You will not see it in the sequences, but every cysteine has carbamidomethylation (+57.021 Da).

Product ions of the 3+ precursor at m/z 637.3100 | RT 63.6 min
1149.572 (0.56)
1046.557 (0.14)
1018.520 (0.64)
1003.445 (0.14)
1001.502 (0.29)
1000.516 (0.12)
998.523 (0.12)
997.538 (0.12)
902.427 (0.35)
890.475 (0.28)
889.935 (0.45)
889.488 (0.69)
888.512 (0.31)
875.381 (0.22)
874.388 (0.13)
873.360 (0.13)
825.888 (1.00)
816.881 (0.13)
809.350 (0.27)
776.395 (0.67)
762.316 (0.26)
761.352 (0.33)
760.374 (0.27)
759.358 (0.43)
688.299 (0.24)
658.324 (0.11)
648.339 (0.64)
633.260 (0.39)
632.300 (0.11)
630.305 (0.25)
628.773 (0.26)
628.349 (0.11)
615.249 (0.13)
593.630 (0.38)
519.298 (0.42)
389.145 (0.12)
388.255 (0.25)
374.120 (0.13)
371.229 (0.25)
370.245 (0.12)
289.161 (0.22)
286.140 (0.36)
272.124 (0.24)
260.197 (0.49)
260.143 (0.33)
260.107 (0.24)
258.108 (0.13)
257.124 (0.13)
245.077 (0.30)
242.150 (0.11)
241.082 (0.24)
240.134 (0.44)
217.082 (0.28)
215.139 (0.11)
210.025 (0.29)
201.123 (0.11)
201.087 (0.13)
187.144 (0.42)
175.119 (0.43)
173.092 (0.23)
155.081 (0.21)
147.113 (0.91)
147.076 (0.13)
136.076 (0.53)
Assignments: y1 +K (147.113); y2 +L (260.197); y3 +Q (388.255); y4 +M (519.298); y5 +E (648.339); y6 +Q (776.395); y7 +I (889.488); y8 +E (1018.520); y9 +M (1149.572); y13++ (825.888); y14++ +K (889.935); y14+++ (593.630); b2 +MK (260.143); b5 +DEE (633.260); b6 +K (761.352); y3-H2O (370.245); y3-NH3 (371.229); y8-H2O (1000.516); y8-NH3 (1001.502); y13-H2O++ (816.881); b5-H2O (615.249); b7-H2O (874.388); internal DE-CO (217.082); internal IQ (242.150); internal DE (245.077); internal QE (258.108); internal MQ (260.107); internal DEE (374.120)
Call: MKDEEKMEIQEMQLK (50%); else MKDEEKMELQEMQLK (50%)
I/L variants: identical fragment masses.

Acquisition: The material is from Homo sapiens. Sample conditions: material: saphenous vein tissue; clinical group: normal saphenous vein; extract: 4 M guanidine hydrochloride extract. Precursors were fragmented using HCD.